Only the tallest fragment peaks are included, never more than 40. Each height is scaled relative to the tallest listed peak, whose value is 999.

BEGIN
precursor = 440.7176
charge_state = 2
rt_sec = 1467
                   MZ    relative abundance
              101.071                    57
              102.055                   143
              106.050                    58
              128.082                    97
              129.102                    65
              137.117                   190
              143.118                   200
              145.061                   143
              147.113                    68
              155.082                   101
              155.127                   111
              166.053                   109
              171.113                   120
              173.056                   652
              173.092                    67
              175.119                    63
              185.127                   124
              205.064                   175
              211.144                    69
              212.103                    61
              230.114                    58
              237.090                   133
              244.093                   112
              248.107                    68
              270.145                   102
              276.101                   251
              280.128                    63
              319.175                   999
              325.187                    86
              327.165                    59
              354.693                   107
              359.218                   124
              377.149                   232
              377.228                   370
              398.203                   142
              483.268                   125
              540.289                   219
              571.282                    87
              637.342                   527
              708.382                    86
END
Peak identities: y1 at 175.119 | y4 at 483.268 | y5 at 540.289 | y6 at 637.342 | y6++ at 319.175 | y7 at 708.382 | y7++ at 354.693 | b1 at 173.056 | b2 at 244.093 | a1 at 145.061 | int(PG) at 155.082 | int(PN) at 212.103 | immonium E at 102.055
Candidates, best first: {"[Carbamyl]-EAPGPNPR": "high, 99%"}
PTMs: carbamylation on the N-terminus
Theoretical neutral mass: 879.4199 Da
Precursor mass error: +0.9 ppm
Share of listed intensity explained: 50%
Cleavages seen: 5 of 7
Source protein: MTOR-associated protein MEAK7 (MEAK7, Q6P9B6)
Protein positions: 154-161
Taxon: Homo sapiens
Residues the ladder does not order: P5-P7

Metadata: The sample analysed here came from Homo sapiens. Conditions of this sample: material: cells; strain: 143B.TK- and its rho0 derivative (mixed); method: SILAC labelling, Q Exactive; silac mix: rho0 cells versus parental 143B.TK- cells. The peptides come from proteins digested with trypsin. Which fragmentation method? HCD.